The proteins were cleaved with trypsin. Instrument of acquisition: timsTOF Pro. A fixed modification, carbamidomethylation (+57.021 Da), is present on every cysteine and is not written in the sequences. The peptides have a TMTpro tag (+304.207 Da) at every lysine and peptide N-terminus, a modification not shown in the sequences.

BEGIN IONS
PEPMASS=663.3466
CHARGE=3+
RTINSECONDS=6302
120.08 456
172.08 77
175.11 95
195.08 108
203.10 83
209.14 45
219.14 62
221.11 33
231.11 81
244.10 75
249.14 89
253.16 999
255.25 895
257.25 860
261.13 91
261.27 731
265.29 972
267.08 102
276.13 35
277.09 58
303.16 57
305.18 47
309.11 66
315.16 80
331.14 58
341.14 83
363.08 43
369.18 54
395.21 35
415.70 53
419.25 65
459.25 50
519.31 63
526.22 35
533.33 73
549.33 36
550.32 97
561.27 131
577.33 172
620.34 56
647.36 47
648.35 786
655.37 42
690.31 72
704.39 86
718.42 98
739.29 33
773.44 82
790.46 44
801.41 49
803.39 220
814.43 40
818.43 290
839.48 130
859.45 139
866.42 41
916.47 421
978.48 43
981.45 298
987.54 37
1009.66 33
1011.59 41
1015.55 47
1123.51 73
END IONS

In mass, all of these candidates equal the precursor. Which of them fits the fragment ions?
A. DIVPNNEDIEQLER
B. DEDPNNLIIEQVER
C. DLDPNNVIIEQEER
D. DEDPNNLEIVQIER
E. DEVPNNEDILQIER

Option C. Count the b and y ions that match: 1 for A, 0 for B, 8 for C, 0 for D and 3 for E.

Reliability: very high
Marked peaks:
b3	648.35
y7	916.47
y6	803.39
b5	859.45
y4	561.27
b2	533.33
y5	690.31
y8	1015.55